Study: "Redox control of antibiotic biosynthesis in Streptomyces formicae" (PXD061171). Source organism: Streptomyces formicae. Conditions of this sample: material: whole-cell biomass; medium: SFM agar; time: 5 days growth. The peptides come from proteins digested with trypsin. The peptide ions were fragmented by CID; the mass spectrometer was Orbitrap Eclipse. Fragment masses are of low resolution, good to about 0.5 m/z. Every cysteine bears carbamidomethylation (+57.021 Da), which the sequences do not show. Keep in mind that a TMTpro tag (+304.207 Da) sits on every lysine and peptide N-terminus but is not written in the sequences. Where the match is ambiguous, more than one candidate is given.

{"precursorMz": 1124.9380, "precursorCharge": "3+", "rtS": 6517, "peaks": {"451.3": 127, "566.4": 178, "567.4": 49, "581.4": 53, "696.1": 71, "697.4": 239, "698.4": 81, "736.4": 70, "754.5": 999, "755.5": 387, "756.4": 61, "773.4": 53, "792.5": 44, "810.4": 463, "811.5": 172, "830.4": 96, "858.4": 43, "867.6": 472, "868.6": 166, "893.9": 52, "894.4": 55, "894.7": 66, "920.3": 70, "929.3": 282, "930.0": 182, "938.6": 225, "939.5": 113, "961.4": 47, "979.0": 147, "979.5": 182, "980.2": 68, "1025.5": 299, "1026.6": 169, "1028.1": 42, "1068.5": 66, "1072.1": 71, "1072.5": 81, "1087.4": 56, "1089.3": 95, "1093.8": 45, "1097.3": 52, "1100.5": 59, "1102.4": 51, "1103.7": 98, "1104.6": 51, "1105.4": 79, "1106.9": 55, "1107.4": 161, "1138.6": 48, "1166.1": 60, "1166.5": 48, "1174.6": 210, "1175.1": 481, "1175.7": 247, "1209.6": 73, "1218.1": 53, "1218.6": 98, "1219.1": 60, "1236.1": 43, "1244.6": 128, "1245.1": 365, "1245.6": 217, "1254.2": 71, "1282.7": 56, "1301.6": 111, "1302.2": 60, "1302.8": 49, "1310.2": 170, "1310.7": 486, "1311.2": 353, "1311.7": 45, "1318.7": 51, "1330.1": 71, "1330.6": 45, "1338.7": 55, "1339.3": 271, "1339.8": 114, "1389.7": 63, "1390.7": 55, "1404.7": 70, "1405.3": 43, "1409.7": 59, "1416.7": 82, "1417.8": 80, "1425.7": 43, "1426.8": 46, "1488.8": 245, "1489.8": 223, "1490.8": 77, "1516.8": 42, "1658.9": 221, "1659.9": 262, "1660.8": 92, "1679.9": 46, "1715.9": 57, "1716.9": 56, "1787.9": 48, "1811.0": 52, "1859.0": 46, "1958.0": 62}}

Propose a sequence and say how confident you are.
FEAGTPPVSQAVGLGAAVDYLSAIGMDK, probability 99%

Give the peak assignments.
451.3 [y1] | 566.4 [y2] | 697.4 [y3] | 754.5 [y4] | 867.6 [y5] | 938.6 [y6] | 1025.5 [y7] | 1138.6 [y8] | 1416.7 [y10] | 581.4 [b2] | 810.4 [b5] | 1103.7 [b8] | 1318.7 [b10] | 1389.7 [b11] | 1488.8 [b12] | 1658.9 [b14] | 830.4 [b14(2+)] | 1715.9 [b15] | 979.5 [b18(2+)] | 1174.6 [b21(2+)] | 1218.6 [b22(2+)] | 1310.7 [b24(2+)] | 1338.7 [b25(2+)] | 736.4 [y4-H2O] | 1811.0 [y15-NH3] | 792.5 [b5-H2O] | 1245.1 [b23-H2O(2+)] | 1301.6 [y9 or b10-NH3] | 567.4 [y2+i] | 698.4 [y3+i] | 755.5 [y4+i] | 811.5 [b5+i] | 868.6 [y5+i] | 939.5 [y6+i] | 1026.6 [y7+i] | 1104.6 [b8+i] | 1390.7 [b11+i] | 1417.8 [y10+i] | 1489.8 [b12+i] | 1659.9 [b14+i] | 1716.9 [b15+i]

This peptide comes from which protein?
cysteine desulfurase (KY5_1842c, A0A291Q4Z5), residues 283 to 310.

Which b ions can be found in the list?
b2, b5, b8, b10, b11, b12, b14, b15, b18, b21, b22, b24 and b25.

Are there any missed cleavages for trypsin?
Count: 0.